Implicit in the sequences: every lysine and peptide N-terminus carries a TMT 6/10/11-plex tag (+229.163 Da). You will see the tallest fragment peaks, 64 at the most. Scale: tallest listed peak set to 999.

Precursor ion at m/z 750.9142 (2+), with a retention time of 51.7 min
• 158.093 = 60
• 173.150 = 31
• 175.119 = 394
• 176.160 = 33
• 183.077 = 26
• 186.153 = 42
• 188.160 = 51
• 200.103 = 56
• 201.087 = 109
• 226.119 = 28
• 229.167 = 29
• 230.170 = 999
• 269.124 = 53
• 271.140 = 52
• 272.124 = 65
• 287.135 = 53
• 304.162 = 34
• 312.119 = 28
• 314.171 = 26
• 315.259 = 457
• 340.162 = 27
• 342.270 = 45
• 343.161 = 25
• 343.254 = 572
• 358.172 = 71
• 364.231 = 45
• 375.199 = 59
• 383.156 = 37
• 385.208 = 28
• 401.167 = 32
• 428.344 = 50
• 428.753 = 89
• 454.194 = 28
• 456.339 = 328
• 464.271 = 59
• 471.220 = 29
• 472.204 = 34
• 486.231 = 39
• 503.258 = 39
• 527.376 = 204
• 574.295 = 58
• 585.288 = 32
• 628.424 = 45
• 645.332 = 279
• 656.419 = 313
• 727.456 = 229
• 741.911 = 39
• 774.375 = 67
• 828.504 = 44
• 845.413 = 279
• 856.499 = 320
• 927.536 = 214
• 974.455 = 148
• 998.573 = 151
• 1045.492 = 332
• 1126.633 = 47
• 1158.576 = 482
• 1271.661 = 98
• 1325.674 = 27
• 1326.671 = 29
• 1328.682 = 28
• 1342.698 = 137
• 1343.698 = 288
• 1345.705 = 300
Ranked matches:
1) ILAEAEAAQAER, probability 99%
Chemical formula: C61[13C]4H110N17[15N]O22
Calculated mass: 1499.8147 Da
Precursor mass error: -0.5 ppm
Intensity explained: 81%
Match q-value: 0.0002
Residues whose order the peaks leave open: none
Explained peaks:
158.093  y(1)-NH3
175.119  y(1)
183.077  int(AE-H2O)
200.103  int(AQ)
201.087  int(AE)
230.170  tag ion
271.140  int(AAQ)
272.124  int(AEA)
287.135  y(2)-NH3
304.162  y(2)
314.171  int(LAE)
315.259  a(1)
343.161  int(AEAA)
343.254  b(1)
358.172  y(3)-NH3
375.199  y(3)
385.208  int(LAEA)
401.167  int(AEAE)
428.344  a(2)
456.339  b(2)
486.231  y(4)-NH3
503.258  y(4)
527.376  b(3)
574.295  y(5)
628.424  a(4)
645.332  y(6)
656.419  b(4)
727.456  b(5)
741.911  precursor-H2O^2+
774.375  y(7)
828.504  a(6)
845.413  y(8)
856.499  b(6)
927.536  b(7)
974.455  y(9)
998.573  b(8)
1045.492  y(10)
1126.633  b(9)
1158.576  y(11)

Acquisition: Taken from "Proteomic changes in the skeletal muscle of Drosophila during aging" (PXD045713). The sample was sourced from Drosophila melanogaster. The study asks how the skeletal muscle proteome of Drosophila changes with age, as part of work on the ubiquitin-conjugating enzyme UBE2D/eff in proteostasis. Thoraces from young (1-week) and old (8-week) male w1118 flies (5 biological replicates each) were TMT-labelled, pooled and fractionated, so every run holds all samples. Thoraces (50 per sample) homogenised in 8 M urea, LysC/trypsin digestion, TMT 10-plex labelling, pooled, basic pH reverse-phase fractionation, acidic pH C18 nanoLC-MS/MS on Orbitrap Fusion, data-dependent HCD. Sample conditions: run type: fraction series; strain: w1118; material: thorax (skeletal muscle), male; mixed conditions: age 1 week and 8 weeks; fraction: 11. Proteins were subjected to digestion with trypsin. Recorded with HCD fragmentation (instrument: Orbitrap Fusion).